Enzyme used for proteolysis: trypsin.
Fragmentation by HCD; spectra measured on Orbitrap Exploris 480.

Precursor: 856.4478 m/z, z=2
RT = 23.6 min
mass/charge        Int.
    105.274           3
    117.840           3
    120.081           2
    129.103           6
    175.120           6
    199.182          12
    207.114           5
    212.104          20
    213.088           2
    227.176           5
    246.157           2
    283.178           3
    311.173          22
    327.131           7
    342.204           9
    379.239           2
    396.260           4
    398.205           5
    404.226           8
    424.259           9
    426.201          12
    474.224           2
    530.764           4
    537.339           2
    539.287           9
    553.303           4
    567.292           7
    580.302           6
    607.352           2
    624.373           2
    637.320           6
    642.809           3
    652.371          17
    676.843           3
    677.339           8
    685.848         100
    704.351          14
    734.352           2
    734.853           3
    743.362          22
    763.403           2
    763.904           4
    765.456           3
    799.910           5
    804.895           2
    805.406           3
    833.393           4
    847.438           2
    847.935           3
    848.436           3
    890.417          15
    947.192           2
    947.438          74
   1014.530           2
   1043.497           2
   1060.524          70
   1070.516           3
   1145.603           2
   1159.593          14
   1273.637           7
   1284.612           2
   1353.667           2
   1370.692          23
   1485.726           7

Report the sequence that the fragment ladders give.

Precursor record: m/z 856.4478 | charge 2+ | neutral mass 1710.881 Da.

The y series goes from the C-terminus, and its starting value is water plus a proton (19.018):
y1 175.120: +156.102 = R
y2 246.157: +71.037 = A
y4 404.226: +158.069 = a gap (could be A + S, or G + T, in either order)
y5 567.292: +163.066 = Y
y6 704.351: +137.059 = H
y7 833.393: +129.042 = E
y8 890.417: +57.024 = G
y9 947.438: +57.021 = G
y10 1060.524: +113.086 = L/I
y11 1159.593: +99.069 = V
y12 1273.637: +114.044 = N
y13 1370.692: +97.055 = P
y14 1485.726: +115.034 = D
Mass difference, last y ion to MH+: 226.16 = maybe L/I + L/I

b ions read from the N-terminal end; the starting point is a proton (1.007):
b2 227.176: +226.169 = maybe L/I + L/I
b3 342.204: +115.028 = D
b5 553.303: +211.099 = a gap (could be N + P, in either order)
b6 652.371: +99.068 = V
b7 765.456: +113.085 = L/I
b ion 1145.603: +380.147 = an unresolved gap

What the steps support is <gap 226.169>DPNVLGGEHY<gap 158.069>AR; they leave the rest open. I and L are not distinguished.

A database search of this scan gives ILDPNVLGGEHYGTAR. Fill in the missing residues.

226.169: IL, 226.168 by calculation
158.069: GT, 158.069 by calculation
Calculated mass 1710.869 Da; observed 1710.881 Da.

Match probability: 0.99
Ion assignments:
685.848 → y13++
947.438 → y9
1060.524 → y10
1370.692 → y13
743.362 → y14++
311.173 → int(PNV)
212.104 → int(PN)
652.371 → b6
890.417 → y8
1159.593 → y11
704.351 → y6
199.182 → a2
426.201 → int(DPNV)
342.204 → b3
424.259 → int(PNVL)
404.226 → y4
677.339 → y13-NH3++
1485.726 → y14
1273.637 → y12
567.292 → y5
327.131 → int(DPN)
637.320 → y12++
175.120 → y1
580.302 → y11++
227.176 → b2
799.910 → y15++
833.393 → y7
530.764 → y10++
553.303 → b5
765.456 → b7
676.843 → y13-H2O++
848.436 → prec-NH3++ M+1
734.853 → y14-NH3++
847.935 → prec-NH3++
246.157 → y2
1353.667 → y13-NH3
847.438 → prec-H2O++
1043.497 → y10-NH3
474.224 → y9++
1145.603 → b11
213.088 → int(DP)
734.352 → y14-H2O++
624.373 → a6